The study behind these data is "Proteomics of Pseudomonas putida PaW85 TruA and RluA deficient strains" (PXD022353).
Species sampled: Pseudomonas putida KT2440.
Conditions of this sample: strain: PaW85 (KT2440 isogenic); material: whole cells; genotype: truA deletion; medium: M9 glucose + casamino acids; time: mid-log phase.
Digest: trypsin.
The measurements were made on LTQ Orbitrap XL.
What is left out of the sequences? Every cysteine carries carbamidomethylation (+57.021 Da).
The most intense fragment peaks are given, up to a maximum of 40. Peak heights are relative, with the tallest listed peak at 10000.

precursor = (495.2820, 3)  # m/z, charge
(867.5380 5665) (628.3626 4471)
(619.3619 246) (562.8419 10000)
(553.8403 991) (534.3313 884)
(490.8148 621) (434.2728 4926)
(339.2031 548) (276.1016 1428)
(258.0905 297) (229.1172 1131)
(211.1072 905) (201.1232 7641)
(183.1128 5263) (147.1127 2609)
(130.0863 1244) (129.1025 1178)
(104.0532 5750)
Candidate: EVMGSLPVRPATVK
Confidence in the match: fairly confident, 90%
Formula: C65H114N18O19S | Monoisotopic mass: 1482.8228 Da | Error: +0.9 ppm | Share of listed intensity explained: 90% | Bond coverage: 6 of 13 | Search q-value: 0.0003 | Protein match: Recombination-associated protein RdgC (rdgC, Q88M72) | Species: Pseudomonas putida
Ion assignments: 104.0532 is M immonium | 129.1025 is y1-H2O | 130.0863 is y1-NH3 | 147.1127 is y1 | 201.1232 is a2 | 211.1072 is b2-H2O | 229.1172 is b2 | 258.0905 is MGS-H2O internal | 276.1016 is MGS internal | 434.2728 is y8 2+ | 490.8148 is y9 2+ | 534.3313 is y10 2+ | 553.8403 is y11-H2O 2+ | 562.8419 is y11 2+ | 619.3619 is y12-H2O 2+ | 628.3626 is y12 2+ | 867.5380 is y8